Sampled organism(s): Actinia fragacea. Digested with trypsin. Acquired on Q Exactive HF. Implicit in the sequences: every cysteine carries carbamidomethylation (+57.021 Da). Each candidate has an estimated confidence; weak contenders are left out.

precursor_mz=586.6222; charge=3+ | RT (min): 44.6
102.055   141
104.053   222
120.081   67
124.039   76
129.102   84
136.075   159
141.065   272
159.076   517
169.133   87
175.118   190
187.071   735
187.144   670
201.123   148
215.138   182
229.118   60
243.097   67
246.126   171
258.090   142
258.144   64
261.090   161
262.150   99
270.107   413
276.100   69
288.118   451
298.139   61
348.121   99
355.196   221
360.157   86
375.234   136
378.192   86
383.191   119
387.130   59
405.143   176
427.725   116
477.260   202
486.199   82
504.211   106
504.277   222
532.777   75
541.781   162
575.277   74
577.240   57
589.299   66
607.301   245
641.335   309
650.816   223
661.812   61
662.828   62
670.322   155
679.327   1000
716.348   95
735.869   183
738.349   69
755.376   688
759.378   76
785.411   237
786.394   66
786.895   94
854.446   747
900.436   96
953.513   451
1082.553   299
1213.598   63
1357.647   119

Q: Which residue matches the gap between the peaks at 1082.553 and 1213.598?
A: The separation is 131.045, consistent with methionine (M) at residue mass 131.040.

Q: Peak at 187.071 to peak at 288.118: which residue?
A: The distance between the peaks is 101.047, which fits the residue mass of threonine (T), 101.048.

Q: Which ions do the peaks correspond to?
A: {"175.118": "y1 +R", "262.150": "y2 +S", "375.234": "y3 +L", "504.277": "y4 +E", "641.335": "y5 +H", "755.376": "y6 +N", "378.192": "y6²⁺", "854.446": "y7 +V", "427.725": "y7²⁺", "953.513": "y8 +V", "477.260": "y8²⁺", "1082.553": "y9 +E", "541.781": "y9²⁺", "1213.598": "y10 +M", "607.301": "y10²⁺", "650.816": "y11²⁺ +S", "1357.647": "y12 +G", "679.327": "y12²⁺", "735.869": "y13²⁺ +L", "786.394": "y14²⁺ +T", "187.071": "b2 +GE", "288.118": "b3 +T", "738.349": "y6-NH3", "532.777": "y9-H2O²⁺", "670.322": "y12-H2O²⁺", "270.107": "b3-H2O", "383.191": "b4-H2O", "159.076": "a2", "187.144": "internal TL-CO", "201.123": "internal LS", "215.138": "internal TL", "229.118": "internal EV", "258.090": "internal GSM-H2O", "258.144": "internal LGS", "261.090": "internal ME", "276.100": "internal GSM", "348.121": "internal SME", "360.157": "internal MEV", "405.143": "internal GSME", "102.055": "imm(E)", "104.053": "imm(M)", "786.895": "y14²⁺ M+1"}

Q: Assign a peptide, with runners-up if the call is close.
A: GETLGSMEVVNHELSR
P(correct): 99%

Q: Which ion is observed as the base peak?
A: m/z 679.327 = y12²⁺; the last 12 residues (GSMEVVNHELSR), charge 2+.

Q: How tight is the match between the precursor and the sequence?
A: Calc. m/z 586.6211, error +1.9 ppm.